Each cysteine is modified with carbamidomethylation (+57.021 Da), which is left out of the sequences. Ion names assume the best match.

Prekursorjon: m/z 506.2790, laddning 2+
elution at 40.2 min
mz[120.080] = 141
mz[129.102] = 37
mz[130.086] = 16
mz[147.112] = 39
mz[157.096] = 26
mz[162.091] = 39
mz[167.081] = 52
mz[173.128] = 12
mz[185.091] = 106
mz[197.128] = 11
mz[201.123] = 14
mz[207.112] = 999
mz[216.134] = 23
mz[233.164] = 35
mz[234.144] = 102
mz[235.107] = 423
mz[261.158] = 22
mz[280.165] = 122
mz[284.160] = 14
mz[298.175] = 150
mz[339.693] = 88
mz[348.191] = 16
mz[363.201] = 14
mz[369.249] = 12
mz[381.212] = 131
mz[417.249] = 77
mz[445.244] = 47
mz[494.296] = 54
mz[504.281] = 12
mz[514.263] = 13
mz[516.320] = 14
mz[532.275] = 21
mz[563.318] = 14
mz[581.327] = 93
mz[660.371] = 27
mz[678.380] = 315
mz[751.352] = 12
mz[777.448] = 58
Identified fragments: [(147.112, "y1+ +K"), (234.144, "y2+ +S"), (381.212, "y3+ +F"), (494.296, "y4+ +L"), (581.327, "y5+ +S"), (678.380, "y6+ +P"), (339.693, "y6++"), (777.448, "y7+ +V"), (235.107, "b2+ +SF"), (129.102, "y1-H2O+"), (130.086, "y1-NH3+"), (216.134, "y2-H2O+"), (363.201, "y3-H2O+"), (563.318, "y5-H2O+"), (660.371, "y6-H2O+"), (207.112, "a2+"), (157.096, "internal PS-CO"), (167.081, "internal PS-H2O"), (173.128, "internal SL-CO"), (185.091, "internal PS"), (197.128, "internal VP"), (201.123, "internal SL"), (233.164, "internal LF-CO"), (261.158, "internal LF"), (280.165, "internal PSL-H2O"), (284.160, "internal VPS"), (298.175, "internal PSL"), (348.191, "internal SLF"), (445.244, "internal PSLF"), (532.275, "internal PSLFS"), (120.080, "Imm-F")]
Possible identities:
#1 SFVPSLFSK: 0.99
Chemical formula: C49H74N10O13; Precursor error: -0.2 ppm; Cleavages seen: 7 of 8; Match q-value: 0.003; Residues whose order the peaks leave open: S1-F2

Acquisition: Organism of origin: Homo sapiens. The enzyme used for digestion was trypsin. Instrument and fragmentation method: LTQ Orbitrap Velos, HCD.